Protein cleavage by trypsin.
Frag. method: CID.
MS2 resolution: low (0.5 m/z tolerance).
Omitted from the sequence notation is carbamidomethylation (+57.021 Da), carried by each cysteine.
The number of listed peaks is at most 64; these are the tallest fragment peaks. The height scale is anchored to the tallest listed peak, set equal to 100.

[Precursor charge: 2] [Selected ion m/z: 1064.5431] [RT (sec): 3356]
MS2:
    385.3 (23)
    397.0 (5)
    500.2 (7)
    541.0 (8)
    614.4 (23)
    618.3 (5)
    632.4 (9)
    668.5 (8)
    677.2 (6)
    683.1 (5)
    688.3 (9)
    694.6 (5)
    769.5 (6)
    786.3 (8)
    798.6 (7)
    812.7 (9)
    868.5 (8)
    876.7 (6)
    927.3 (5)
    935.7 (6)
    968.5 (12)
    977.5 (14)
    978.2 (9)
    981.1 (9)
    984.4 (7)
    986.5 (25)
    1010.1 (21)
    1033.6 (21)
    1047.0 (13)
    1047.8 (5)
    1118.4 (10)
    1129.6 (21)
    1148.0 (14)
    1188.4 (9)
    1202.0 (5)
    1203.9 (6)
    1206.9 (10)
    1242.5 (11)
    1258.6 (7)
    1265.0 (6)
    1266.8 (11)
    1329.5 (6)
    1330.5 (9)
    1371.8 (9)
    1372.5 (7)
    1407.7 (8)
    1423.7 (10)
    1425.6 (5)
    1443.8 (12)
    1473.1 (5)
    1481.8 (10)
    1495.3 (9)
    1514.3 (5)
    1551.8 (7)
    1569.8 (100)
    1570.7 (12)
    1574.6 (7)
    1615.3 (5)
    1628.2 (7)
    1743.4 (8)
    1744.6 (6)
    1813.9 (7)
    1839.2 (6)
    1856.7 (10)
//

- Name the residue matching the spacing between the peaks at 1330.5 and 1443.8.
  Gap: 113.3 | Match: leucine or isoleucine (L/I) | Residue mass: 113.1

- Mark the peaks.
  y3 +LPR: 385.3
y4 +D: 500.2
y6 +GG: 614.4
y8 +LA: 798.6
y11 +TDD: 1129.6
y12 +L: 1242.5
y13 +E: 1371.8
y15 +PT: 1569.8
y17 +PF: 1813.9
y19++ +TG: 986.5
b13: 1330.5
b14 +L: 1443.8
b19: 1856.7
y7-NH3: 668.5
y15-H2O: 1551.8
b9-H2O: 868.5
b14-H2O: 1425.6
y15 isotope: 1570.7

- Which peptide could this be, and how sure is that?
  VGTGPFPTELTDDLAGGDLPR
Confidence: strong, 90%

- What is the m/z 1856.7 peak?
  m/z 1856.7 is identified as b19, representing the first 19 residues (VGTGPFPTELTDDLAGGDL), charge 1+.

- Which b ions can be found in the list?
  b13, b14 and b19.